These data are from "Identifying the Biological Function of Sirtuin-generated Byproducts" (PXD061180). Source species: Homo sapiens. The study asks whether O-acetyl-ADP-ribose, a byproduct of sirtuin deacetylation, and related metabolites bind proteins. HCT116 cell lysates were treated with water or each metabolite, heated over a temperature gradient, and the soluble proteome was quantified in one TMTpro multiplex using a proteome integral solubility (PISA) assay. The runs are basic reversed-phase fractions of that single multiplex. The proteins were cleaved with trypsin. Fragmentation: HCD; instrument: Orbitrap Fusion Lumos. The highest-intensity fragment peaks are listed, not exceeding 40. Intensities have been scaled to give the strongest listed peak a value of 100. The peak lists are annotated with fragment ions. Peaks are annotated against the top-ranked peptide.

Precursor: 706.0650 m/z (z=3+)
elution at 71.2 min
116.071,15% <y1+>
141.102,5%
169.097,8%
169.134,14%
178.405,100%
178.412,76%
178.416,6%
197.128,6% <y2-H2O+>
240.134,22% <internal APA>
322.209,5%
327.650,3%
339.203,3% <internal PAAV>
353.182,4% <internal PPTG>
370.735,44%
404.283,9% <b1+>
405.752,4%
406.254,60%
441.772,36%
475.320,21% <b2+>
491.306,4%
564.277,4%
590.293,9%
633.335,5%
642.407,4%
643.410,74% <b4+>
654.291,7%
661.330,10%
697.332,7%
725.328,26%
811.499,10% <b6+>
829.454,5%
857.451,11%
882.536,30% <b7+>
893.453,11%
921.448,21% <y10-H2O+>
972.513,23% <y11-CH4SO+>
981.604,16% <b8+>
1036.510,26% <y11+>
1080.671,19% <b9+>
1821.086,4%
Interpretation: [+304.2071]-VAPAPAAVVPPTGPGM[+15.9949]APVP
P(correct): 70%
Lower-ranked matches: [+304.2071]-VAPAPAAVVPPTGP[+15.9949]GMAPVP 15%; other 15%